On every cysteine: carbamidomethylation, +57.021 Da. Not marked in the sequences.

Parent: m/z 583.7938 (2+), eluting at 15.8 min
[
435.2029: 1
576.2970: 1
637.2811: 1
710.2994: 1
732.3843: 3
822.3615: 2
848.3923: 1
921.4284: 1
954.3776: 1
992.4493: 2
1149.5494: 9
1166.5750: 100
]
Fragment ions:
- 435.2029: b3
- 637.2811: b5
- 732.3843: y7
- 822.3615: b7
- 921.4284: b8
- 1166.5750: p
Potential peptides: {"RYDAMANVAR": 0.90}
Modifications: none
Elemental formula: C48H79N17O15S
Precursor mass error: +5.8 ppm
Taxon: Brucella abortus
Observed mass: 1165.573 Da

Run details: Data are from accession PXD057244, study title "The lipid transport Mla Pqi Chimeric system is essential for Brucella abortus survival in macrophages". The sample was sourced from Brucella abortus. The study characterises Mpc, a lipid transport complex with homology to the Mla and Pqi systems, in Brucella abortus, looking at its roles in envelope stress tolerance, macrophage survival and outer membrane vesicle lipid composition. This proteomics dataset is a Strep-tag pull-down of MpcA from a strain carrying chromosomal MpcA-StrepTag, used to identify its interaction partners. Enzyme: trypsin. Data were collected on timsTOF Pro.